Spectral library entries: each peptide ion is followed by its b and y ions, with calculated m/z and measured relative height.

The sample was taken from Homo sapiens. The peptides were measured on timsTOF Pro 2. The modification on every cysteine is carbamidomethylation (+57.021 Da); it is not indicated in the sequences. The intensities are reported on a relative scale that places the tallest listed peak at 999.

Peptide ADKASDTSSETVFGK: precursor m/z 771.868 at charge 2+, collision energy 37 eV
315.166 (587) "b3"
351.203 (450) "y3"
386.203 (812) "b4"
450.271 (125) "y4"
473.235 (999) "b5"
551.319 (275) "y5"
588.262 (937) "b6"
767.393 (549) "y7"
955.473 (524) "y9"
1070.500 (624) "y10"
1157.532 (300) "y11"
1192.533 (125) "b12"
1228.569 (500) "y12"
1339.601 (137) "b13"

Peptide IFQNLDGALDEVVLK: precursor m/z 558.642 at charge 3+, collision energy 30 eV
260.197 (649) "y2"
359.265 (362) "y3"
389.218 (612) "b3"
458.334 (612) "y4"
503.261 (687) "b4"
587.376 (924) "y5"
616.345 (537) "b5"
702.403 (999) "y6"
731.372 (475) "b6"
788.394 (774) "b7"
815.487 (999) "y7"
943.546 (824) "y9"

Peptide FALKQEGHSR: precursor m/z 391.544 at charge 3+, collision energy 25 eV
399.210 (446) "y3"
421.217 (500) "y7++"
456.231 (999) "y4"
456.240 (963) "b8++"
585.274 (446) "y5"
713.333 (178) "y6"
841.427 (232) "y7"

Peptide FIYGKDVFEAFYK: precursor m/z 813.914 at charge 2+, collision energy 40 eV
261.160 (128) "b2"
310.176 (511) "y2"
457.245 (290) "y3"
481.245 (511) "b4"
528.282 (999) "y4"
609.340 (267) "b5"
804.393 (139) "y6"
903.461 (569) "y7"
1018.488 (500) "y8"
1099.546 (395) "b9"
1146.583 (139) "y9"
1203.604 (674) "y10"
1317.651 (546) "b11"
1366.668 (290) "y11"

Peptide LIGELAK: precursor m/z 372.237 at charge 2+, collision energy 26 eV
218.150 (328) "y2"
331.234 (679) "y3"
413.239 (172) "b4"
460.277 (460) "y4"
517.298 (999) "y5"
630.382 (523) "y6"